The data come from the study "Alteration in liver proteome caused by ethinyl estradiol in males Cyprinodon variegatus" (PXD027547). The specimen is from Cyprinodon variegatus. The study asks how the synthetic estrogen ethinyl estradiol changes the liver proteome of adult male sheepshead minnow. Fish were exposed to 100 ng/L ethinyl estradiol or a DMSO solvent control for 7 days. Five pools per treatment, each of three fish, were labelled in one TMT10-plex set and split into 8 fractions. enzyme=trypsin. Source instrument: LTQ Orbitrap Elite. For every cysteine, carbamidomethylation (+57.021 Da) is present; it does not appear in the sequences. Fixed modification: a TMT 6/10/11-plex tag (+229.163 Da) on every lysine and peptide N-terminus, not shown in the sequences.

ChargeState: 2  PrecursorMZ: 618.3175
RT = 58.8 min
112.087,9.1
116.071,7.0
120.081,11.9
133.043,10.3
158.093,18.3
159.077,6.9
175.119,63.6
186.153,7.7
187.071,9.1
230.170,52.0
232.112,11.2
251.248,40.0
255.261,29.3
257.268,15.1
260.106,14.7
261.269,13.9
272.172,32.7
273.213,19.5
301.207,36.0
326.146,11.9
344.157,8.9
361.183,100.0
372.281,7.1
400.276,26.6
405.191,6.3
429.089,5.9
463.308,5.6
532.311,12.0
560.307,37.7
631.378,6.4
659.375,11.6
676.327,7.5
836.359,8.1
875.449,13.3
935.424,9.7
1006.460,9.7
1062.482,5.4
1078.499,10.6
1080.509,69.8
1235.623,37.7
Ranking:
- AVCVTDGER, probability 99%
Modified residues: only the fixed ones
Elemental formula: C47[13C]4H87N14[15N]O18S
Monoisotopic mass: 1234.6179 Da
Error: +2.1 ppm
Explained intensity: 66%
Bonds covered: 6 of 8
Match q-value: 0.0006
Order not shown by the fragments: T5-D6, G7-E8
Explained peaks:
mz,ion
112.087,imm. R-17
133.043,imm. C(cam)
158.093,y1-17
159.077,internal GE-28
175.119,y1
187.071,internal GE
230.170,cleaved tag
232.112,internal VC-28
260.106,internal VC
273.213,a1
301.207,b1
344.157,y3-17
361.183,y3
372.281,a2
400.276,b2
532.311,a3
560.307,b3
631.378,a4
659.375,b4
676.327,y6
836.359,y7
875.449,b6
935.424,y8
1235.623,p